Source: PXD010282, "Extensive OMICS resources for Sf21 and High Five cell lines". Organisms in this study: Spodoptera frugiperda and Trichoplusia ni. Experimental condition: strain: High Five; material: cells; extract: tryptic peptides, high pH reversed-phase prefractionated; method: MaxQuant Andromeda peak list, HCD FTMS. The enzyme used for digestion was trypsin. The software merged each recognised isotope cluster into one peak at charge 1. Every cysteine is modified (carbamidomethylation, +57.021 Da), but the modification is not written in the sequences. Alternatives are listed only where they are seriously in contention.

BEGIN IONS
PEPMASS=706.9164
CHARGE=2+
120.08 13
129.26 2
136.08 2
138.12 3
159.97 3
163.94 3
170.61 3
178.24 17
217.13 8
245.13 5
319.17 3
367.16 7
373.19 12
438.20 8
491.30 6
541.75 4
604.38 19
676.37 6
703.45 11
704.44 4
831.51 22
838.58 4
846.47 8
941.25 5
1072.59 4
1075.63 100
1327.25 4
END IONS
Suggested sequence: (pyro)-QILPFQVLSTRK [0.90]
PTMs: cyclisation to pyroglutamate on the N-terminus | Elemental formula: C66H109N17O17 | Precursor error: -0.3 ppm | Intensity explained: 68% | Cleavages seen: 5 of 11 | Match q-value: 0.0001
Labelled peaks:
m/z 120.08: Imm-F
m/z 217.13: int. PF-CO
m/z 245.13: int. PF
m/z 373.19: int. PFQ
m/z 491.30: y4
m/z 604.38: y5
m/z 703.45: y6
m/z 831.51: y7
m/z 1075.63: y9